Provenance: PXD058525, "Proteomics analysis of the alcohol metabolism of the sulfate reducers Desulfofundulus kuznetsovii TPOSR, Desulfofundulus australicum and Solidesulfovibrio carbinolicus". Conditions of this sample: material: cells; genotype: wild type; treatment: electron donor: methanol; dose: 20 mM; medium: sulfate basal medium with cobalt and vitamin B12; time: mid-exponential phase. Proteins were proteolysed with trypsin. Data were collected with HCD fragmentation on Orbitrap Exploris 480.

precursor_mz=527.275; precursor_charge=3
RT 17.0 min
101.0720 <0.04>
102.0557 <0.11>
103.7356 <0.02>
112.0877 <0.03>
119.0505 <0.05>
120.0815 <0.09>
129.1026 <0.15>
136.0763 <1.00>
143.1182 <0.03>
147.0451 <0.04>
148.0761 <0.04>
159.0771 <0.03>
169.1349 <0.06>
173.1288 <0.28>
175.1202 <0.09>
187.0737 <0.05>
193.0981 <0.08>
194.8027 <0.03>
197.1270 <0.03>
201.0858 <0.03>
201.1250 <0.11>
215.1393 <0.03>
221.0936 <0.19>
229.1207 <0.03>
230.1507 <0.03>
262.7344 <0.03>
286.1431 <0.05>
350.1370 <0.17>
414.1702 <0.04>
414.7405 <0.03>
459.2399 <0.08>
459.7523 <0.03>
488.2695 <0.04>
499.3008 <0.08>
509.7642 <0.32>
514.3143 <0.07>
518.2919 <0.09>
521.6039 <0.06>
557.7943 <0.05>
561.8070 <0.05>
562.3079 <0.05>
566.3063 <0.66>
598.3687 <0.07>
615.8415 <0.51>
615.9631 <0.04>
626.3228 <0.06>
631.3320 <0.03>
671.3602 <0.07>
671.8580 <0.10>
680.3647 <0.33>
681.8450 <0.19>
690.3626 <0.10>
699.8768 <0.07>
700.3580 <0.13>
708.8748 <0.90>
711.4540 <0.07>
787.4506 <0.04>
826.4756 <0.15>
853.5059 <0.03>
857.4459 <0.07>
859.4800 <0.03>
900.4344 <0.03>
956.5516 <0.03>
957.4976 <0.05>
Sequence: YGEVITNATHYRR
Match confidence: 0.99
PTMs: none
Theoretical neutral mass: 1578.7903 Da
Backbone bonds with an ion: 7 of 12
Observed mass: 1578.803 Da
Fragment ions:
102.06  immonium E
112.09  immonium R-NH3
136.08  immonium Y
159.08  GE-CO internal
175.12  y1
187.07  GE internal
193.10  a2
201.13  EV-CO internal
215.14  IT internal
221.09  b2
229.12  EV internal
286.14  GEV internal
350.14  b3
459.24  y7++
509.76  y8++
521.60  parent-NH3+++
557.79  y9-NH3++
566.31  y9++
615.84  y10++
671.36  y11-H2O++
671.86  y11-NH3++
680.36  y11++
699.88  y12-H2O++
700.36  y12-NH3++
708.87  y12++